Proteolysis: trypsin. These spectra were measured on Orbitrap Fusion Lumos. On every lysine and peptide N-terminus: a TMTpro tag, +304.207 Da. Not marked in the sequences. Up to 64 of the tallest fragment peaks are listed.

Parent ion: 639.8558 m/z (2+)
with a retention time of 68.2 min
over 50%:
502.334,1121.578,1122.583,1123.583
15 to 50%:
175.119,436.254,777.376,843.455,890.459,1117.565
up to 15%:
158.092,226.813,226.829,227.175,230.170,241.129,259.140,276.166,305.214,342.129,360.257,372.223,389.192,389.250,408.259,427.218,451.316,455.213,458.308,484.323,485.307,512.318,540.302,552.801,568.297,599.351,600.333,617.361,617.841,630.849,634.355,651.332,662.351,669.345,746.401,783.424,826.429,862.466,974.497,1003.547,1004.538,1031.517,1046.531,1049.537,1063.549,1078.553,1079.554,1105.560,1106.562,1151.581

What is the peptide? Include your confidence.
MPEDLLTR (confidence 0.99)

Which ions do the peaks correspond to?
158.092 y1-NH3 | 175.119 y1 | 227.175 int. LL | 259.140 y2-NH3 | 276.166 y2 | 305.214 tag ion | 342.129 int. PED | 372.223 y3-NH3 | 389.250 y3 | 408.259 a1 | 436.254 b1 | 455.213 int. PEDL | 484.323 y4-H2O | 485.307 y4-NH3 | 502.334 y4 | 568.297 int. PEDLL | 599.351 y5-H2O | 600.333 y5-NH3 | 617.361 y5 | 630.849 p-H2O++ | 634.355 a3 | 662.351 b3 | 669.345 int. PEDLLT | 746.401 y6 | 777.376 b4 | 826.429 y7-NH3 | 843.455 y7 | 862.466 a5 | 890.459 b5 | 1003.547 b6

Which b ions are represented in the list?
b1, b3, b4, b5 and b6.

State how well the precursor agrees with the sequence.
We calculate m/z 639.8560, so the error is -0.3 ppm.

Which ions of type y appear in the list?
y1, y2, y3, y4, y5, y6 and y7.

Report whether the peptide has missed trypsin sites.
Zero missed sites.